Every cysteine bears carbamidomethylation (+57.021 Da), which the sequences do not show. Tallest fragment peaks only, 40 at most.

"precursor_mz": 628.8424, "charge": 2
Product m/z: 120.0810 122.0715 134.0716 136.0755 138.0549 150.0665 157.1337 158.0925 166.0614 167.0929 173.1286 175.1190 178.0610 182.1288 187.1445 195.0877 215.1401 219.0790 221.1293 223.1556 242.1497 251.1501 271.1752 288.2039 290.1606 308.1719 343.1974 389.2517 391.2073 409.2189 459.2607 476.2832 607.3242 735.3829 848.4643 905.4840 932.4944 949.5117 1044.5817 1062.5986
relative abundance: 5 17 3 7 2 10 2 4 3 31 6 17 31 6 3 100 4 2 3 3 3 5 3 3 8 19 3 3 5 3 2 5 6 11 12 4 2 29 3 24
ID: GHLTLQMSTLR
Est. probability: 99%
Modifications: none
Chemical formula: C53H93N17O16S
Precursor error: -0.4 ppm
Protein match: Phenylalanine--tRNA ligase alpha subunit (pheS, B4ETL0)
Protein positions: 36-46
Organism: Proteus mirabilis
Neutral mass: 1255.670 Da
Stretches of unproven order: G1-H2
Fragment matches:
158.0925  y1-17
167.0929  a2
175.1190  y1
187.1445  internal LT-28
195.0877  b2
215.1401  internal LT
219.0790  internal MS
223.1556  internal HL-28
242.1497  internal LQ
251.1501  internal HL
271.1752  y2-17
288.2039  y2
290.1606  b3-18
308.1719  b3
343.1974  internal TLQ
389.2517  y3
391.2073  b7^2
409.2189  b4
459.2607  y4-17
476.2832  y4
607.3242  y5
735.3829  y6
848.4643  y7
932.4944  y8-17
949.5117  y8
1044.5817  y9-18
1062.5986  y9

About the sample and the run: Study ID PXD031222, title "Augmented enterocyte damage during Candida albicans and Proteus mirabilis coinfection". The study's record names Candida albicans and Proteus mirabilis HI4320. Sample conditions: strain: HI4320; medium: KBM cell culture medium; treatment: none (unconditioned medium); time: 5 h. The protein sample was treated with trypsin for digestion. Note that the instrument was Q Exactive HF.